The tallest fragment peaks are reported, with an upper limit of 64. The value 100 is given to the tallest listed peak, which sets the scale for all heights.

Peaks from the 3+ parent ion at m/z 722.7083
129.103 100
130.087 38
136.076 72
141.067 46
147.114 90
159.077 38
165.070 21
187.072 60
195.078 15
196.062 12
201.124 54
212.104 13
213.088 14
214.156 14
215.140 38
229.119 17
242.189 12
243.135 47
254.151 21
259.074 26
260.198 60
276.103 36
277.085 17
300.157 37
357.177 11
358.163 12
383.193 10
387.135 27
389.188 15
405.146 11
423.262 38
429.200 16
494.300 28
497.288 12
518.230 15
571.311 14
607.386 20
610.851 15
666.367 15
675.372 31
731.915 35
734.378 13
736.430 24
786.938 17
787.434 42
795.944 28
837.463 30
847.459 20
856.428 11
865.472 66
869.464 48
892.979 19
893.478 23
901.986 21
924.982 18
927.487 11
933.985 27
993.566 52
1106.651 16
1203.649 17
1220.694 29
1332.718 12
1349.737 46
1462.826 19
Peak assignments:
147.114,y1 +K
260.198,y2 +L
423.262,y3 +Y
494.300,y4 +A
607.386,y5 +L
736.430,y6 +E
865.472,y7 +E
993.566,y8 +K
497.288,y8²⁺
1106.651,y9 +L
1220.694,y10 +N
610.851,y10²⁺
1349.737,y11 +E
675.372,y11²⁺
1462.826,y12 +I
731.915,y12²⁺
795.944,y13²⁺ +Q
869.464,y14²⁺ +M(ox)
933.985,y15²⁺ +E
187.072,b2 +AD
300.157,b3 +L
429.200,b4 +E
129.103,y1-H2O
130.087,y1-NH3
242.189,y2-H2O
847.459,y7-H2O
1332.718,y11-NH3
666.367,y11-H2O²⁺
786.938,y13-H2O²⁺
787.434,y13-NH3²⁺
837.463,y14-CH4SO²⁺
901.986,y15-CH4SO²⁺
924.982,y15-H2O²⁺
159.077,a2
201.124,internal DL-CO
215.140,internal LE-CO
229.119,internal DL
243.135,internal LE
259.074,internal EM(ox)-H2O
276.103,internal M(ox)Q
277.085,internal EM(ox)
357.177,internal IEN
358.163,internal DLE
387.135,internal EM(ox)Q-H2O
389.188,internal M(ox)QI
405.146,internal EM(ox)Q
518.230,internal LEM(ox)Q
136.076,Y immonium
Sequence: ADLEM(ox)QIENLKEELAYLK
Estimated probability: 99%
Theoretical neutral mass: 2165.0926 Da
Precursor error: +4.8 ppm
Bonds covered: 16 of 17
Measured neutral mass: 2165.103 Da
Order taken from the database: A1-D2

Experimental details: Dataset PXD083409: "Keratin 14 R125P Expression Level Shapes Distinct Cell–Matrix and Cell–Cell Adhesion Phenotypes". The sample was obtained from Homo sapiens. Cells grown 72 h, crosslinked with DTBP, lysed in RIPA, cell bodies washed off, adhesion complexes scraped, acetone-precipitated, in-gel trypsin digested; nanoLC-MS/MS (UltiMate 3000, Q Exactive HF, 60 min gradient), Mascot/Scaffold spectral counting. Recorded for this sample: material: integrin adhesion complexes from keratinocytes; time: 72 h culture; extract: DTBP-crosslinked integrin adhesion complex isolation, in-gel trypsin digestion. Protease: trypsin. Analysis was carried out on Q Exactive HF.